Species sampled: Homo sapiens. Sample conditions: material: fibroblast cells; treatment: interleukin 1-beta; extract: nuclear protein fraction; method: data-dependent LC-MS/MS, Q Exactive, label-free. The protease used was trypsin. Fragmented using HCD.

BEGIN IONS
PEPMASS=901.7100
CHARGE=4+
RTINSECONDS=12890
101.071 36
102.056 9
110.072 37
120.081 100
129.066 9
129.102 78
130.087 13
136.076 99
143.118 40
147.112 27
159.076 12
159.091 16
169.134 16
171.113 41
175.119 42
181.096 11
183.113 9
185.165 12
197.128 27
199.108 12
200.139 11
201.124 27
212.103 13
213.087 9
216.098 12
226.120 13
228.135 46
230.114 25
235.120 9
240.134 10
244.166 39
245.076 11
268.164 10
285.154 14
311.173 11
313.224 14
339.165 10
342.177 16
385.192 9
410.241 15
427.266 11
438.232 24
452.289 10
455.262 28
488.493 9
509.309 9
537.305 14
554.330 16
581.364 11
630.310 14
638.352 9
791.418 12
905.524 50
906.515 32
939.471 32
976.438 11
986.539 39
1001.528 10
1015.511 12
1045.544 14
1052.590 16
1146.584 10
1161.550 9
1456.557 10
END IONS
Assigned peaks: 147.112 [y(1) +K], 244.166 [y(2) +P], 905.524 [y(8)], 1052.590 [y(9) +F], 939.471 [y(16)^2], 1045.544 [y(18)^2 +VL], 171.113 [b(2) +AV], 228.135 [b(3) +G], 342.177 [b(4) +N], 455.262 [b(5) +I], 554.330 [b(6) +V], 129.102 [y(1)-H2O], 130.087 [y(1)-NH3], 226.120 [y(4)-NH3^2], 438.232 [b(5)-NH3], 537.305 [b(6)-NH3], 638.352 [b(7)-NH3], 143.118 [a(2)], 200.139 [a(3)], 427.266 [a(5)], 159.076 [int. TG], 183.113 [int. VT-H2O], 201.124 [int. VT], 212.103 [int. PN], 230.114 [int. QT], 235.120 [int. HP], 245.076 [int. DE], 285.154 [int. GNI], 101.071 [imm. Q], 102.056 [imm. E], 110.072 [imm. H], 120.081 [imm. F]
Candidate: AVGNIVTGTDEQTQVVLNC[Carbamidomethyl]DVLSHFPNLLSHPK picked at isotope +1
Est. probability: 0.35
Could also be: AVGNIVTGTDEQ[Deamidated]TQVVLNC[Carbamidomethyl]DVLSHFPNLLSHPK (0.25); AVGNIVTGTDEQTQ[Deamidated]VVLNC[Carbamidomethyl]DVLSHFPNLLSHPK (0.25)
Protein: Importin subunit alpha-4 (KPNA3, O00505) | Organism: Homo sapiens